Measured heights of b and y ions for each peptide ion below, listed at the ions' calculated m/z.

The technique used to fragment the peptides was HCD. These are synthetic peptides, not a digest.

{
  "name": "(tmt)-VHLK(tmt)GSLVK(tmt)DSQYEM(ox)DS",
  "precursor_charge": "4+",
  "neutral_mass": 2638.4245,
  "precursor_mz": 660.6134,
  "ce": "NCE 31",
  "x": [106.050, 221.077, 329.239, 360.903, 368.112, 398.597, 431.620, 466.298, 468.823, 497.155, 540.850, 550.706, 589.048, 597.392, 618.059, 646.926, 660.745, 715.100, 758.114, 807.126, 845.468, 990.614],
  "height": [6, 18, 5, 1, 15, 2, 1, 2, 3, 2, 2, 15, 28, 6, 17, 3, 100, 63, 93, 21, 5, 1],
  "annotation": ["y1", "y2", "b1", "b6(3+)", "y3", "b7(3+)", "b8(3+)", "b2", "b4(2+)", "y4", "b6(2+)", "b9(3+)", "b10(3+)", "b7(2+)", "b11(3+)", "b8(2+)", "b12(3+)", "b13(3+)", "b14(3+)", "b15(3+)", "b16(3+)", "b12(2+)"]
}

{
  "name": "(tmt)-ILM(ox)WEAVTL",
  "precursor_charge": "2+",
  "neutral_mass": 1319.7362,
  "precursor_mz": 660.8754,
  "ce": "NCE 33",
  "x": [132.102, 233.150, 332.218, 343.254, 456.338, 603.374, 789.453, 918.496, 989.533, 1088.601],
  "height": [11, 100, 3, 11, 20, 97, 44, 43, 84, 29],
  "annotation": ["y1", "y2", "y3", "b1", "b2", "b3", "b4", "b5", "b6", "b7"]
}

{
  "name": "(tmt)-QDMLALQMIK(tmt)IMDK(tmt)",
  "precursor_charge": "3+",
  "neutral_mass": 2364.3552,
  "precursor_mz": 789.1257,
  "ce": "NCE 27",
  "x": [358.229, 376.276, 473.256, 491.303, 546.846, 603.388, 604.296, 622.343, 668.908, 717.380, 732.938, 735.427, 815.975, 824.998, 872.517, 881.540, 938.037, 947.061, 995.551, 1004.574, 1029.560],
  "height": [13, 100, 35, 9, 13, 9, 4, 13, 9, 4, 4, 9, 30, 13, 22, 9, 9, 30, 70, 17, 4],
  "annotation": ["b1", "y1", "b2", "y2", "y5(2+)", "y6(2+)", "b3", "y3", "y7(2+)", "b4", "y8(2+)", "y4", "b10(2+)", "y10(2+)", "b11(2+)", "y11(2+)", "b12(2+)", "y12(2+)", "b13(2+)", "y13(2+)", "b7"]
}

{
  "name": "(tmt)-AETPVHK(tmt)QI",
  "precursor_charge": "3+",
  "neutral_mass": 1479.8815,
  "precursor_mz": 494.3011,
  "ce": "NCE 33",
  "x": [260.160, 377.742, 430.250, 432.742, 475.803, 526.327, 531.298, 611.371, 617.418, 727.419, 754.477],
  "height": [6, 58, 17, 43, 8, 10, 91, 25, 68, 100, 46],
  "annotation": ["y2", "y4(2+)", "b2", "b6(2+)", "y6(2+)", "y7(2+)", "b3", "b7(2+)", "y3", "b5", "y4"]
}

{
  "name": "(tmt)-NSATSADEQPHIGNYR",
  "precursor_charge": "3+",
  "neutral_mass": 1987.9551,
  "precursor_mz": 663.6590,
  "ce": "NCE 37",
  "x": [175.119, 338.182, 344.213, 380.198, 428.725, 431.245, 452.225, 502.282, 509.247, 557.275, 603.330, 622.331, 684.323, 690.362, 759.390, 761.399, 769.376, 856.442, 876.426, 984.501, 1005.469, 1113.544, 1133.527, 1228.571, 1386.640],
  "height": [24, 5, 10, 30, 28, 18, 4, 28, 65, 2, 35, 63, 5, 31, 37, 26, 2, 100, 74, 5, 33, 3, 25, 3, 2],
  "annotation": ["y1", "y2", "b1", "y6(2+)", "y7(2+)", "b2", "y3", "b3", "y4", "y9(2+)", "b4", "y5", "b11(2+)", "b5", "y6", "b6", "b13(2+)", "y7", "b7", "y8", "b8", "y9", "b9", "y10", "y12"]
}

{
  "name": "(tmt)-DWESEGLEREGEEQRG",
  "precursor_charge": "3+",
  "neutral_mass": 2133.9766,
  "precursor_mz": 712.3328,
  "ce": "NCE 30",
  "x": [232.140, 345.197, 360.199, 480.728, 489.242, 531.276, 618.284, 630.302, 660.319, 666.325, 675.306, 694.824, 730.846, 738.340, 747.351, 759.357, 802.861, 804.348, 823.878, 876.394, 888.400, 895.901, 933.415, 952.429, 1046.499, 1175.542],
  "height": [6, 39, 93, 39, 26, 15, 4, 100, 40, 23, 42, 4, 11, 54, 22, 8, 11, 28, 43, 34, 92, 65, 44, 16, 12, 8],
  "annotation": ["y2", "b1", "y3", "y8(2+)", "y4", "b2", "y5", "y11(2+)", "b3", "b9(2+)", "y6", "y12(2+)", "b10(2+)", "y13(2+)", "b4", "b11(2+)", "y14(2+)", "y7", "b12(2+)", "b5", "b13(2+)", "y15(2+)", "b6", "b14(2+)", "b7", "b8"]
}

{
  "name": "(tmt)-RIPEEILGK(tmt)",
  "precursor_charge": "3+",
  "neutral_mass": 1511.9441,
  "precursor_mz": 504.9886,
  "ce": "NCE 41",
  "x": [193.639, 250.181, 298.708, 363.229, 376.276, 386.271, 427.750, 433.297, 484.292, 499.355, 540.834, 546.381, 569.345, 659.465, 725.451, 788.508, 854.493, 917.551, 967.577, 1014.603, 1080.661, 1127.687, 1137.683],
  "height": [14, 1, 3, 25, 15, 13, 80, 100, 16, 4, 5, 67, 5, 15, 9, 8, 34, 2, 8, 6, 4, 1, 1],
  "annotation": ["b1(2+)", "b2(2+)", "b3(2+)", "b4(2+)", "y1", "b1", "b5(2+)", "y2", "b6(2+)", "b2", "b7(2+)", "y3", "b8(2+)", "y4", "b4", "y5", "b5", "y6", "b6", "y7", "b7", "y8", "b8"]
}

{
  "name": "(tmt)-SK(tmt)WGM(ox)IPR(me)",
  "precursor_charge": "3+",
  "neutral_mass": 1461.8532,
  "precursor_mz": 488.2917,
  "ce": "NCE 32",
  "x": [189.135, 286.187, 317.202, 337.734, 399.271, 430.773, 459.284, 532.802, 546.307, 573.836, 589.344, 603.328, 637.870, 789.408],
  "height": [57, 32, 11, 40, 19, 34, 100, 100, 69, 74, 99, 11, 16, 10],
  "annotation": ["y1", "y2", "b1", "b2(2+)", "y3", "b3(2+)", "b4(2+)", "b5(2+)", "y4", "y7(2+)", "b6(2+)", "y5", "b7(2+)", "y6"]
}

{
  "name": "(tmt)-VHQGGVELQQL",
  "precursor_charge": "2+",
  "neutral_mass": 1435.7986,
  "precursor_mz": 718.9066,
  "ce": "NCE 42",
  "x": [132.102, 260.160, 329.239, 354.703, 404.237, 466.298, 468.759, 525.301, 594.356, 651.378, 708.399, 807.467, 936.510, 1049.594, 1177.653],
  "height": [7, 3, 25, 100, 29, 39, 37, 2, 13, 6, 20, 11, 16, 3, 1],
  "annotation": ["y1", "y2", "b1", "b5(2+)", "b6(2+)", "b2", "b7(2+)", "b8(2+)", "b3", "b4", "b5", "b6", "b7", "b8", "b9"]
}